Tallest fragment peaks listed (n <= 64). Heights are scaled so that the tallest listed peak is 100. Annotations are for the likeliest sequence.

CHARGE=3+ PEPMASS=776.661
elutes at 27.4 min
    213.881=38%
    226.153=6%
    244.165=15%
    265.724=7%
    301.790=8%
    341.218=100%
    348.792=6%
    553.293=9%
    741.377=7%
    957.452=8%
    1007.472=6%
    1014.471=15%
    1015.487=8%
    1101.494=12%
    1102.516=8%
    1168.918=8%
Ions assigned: 244.165: y2 +PK | 341.218: y3 +P | 553.293: y5 +PD | 741.377: y7 +TS | 957.452: y9 +SE | 1014.471: y10 +G | 1101.494: y11 +S | 226.153: y2-H2O
Candidates:
1. TGSEHNGPM(+15.99)DGQSGSETSPDPPK: 90%
Calculated mass: 2326.9608 Da
Cleavages seen: 7 of 22
Source protein: Heat shock 70 kDa protein 4L (Hspa4l, P48722)
Species: Mus musculus
Order not fixed by the main ion series: T1-Q12, S15-E16, T17-S18, P19-D20, P22-K23

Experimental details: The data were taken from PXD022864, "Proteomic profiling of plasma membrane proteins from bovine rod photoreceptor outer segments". Organisms in this study: Bos taurus and Mus musculus. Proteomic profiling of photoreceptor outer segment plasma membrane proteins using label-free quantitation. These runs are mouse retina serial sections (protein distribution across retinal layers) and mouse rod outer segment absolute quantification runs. Experimental condition: material: retina serial section; section number: 5. Cleaved with trypsin. Acquired on Q Exactive HF with HCD.